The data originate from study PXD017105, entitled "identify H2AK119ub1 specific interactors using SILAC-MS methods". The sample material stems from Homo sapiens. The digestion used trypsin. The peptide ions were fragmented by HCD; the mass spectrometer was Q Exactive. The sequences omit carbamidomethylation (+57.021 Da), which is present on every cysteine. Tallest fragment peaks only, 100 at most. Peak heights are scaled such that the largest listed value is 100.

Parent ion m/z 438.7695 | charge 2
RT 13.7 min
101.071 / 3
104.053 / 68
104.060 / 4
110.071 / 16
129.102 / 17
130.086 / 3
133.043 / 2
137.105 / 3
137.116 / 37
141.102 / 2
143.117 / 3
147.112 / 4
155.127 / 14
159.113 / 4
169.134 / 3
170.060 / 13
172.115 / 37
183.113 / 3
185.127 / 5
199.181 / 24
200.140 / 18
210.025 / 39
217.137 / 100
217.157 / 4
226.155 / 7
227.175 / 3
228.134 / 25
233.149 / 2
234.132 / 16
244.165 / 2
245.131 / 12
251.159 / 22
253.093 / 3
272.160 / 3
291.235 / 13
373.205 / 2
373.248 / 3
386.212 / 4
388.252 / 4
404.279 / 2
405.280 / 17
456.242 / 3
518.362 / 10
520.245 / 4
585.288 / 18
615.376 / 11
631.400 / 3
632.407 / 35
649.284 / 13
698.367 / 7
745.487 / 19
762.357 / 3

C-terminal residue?
Lysine (K).

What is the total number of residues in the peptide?
7 residues.

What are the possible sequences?
- MLNINK[+8.0142]K[+8.0142] (confidence 99%)

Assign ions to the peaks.
a2 217.137, imm M 104.053, y1-18 137.116, y5 632.407, int LN 228.134, int NK[+8.0142] 251.159, y6 745.487, int LN-28 200.140, y3 405.280, y1 155.127, y2 291.235, b2 245.131, y5-17 615.376, y4 518.362, y3-17 388.252, y6(2+) 373.248

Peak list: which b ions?
b2.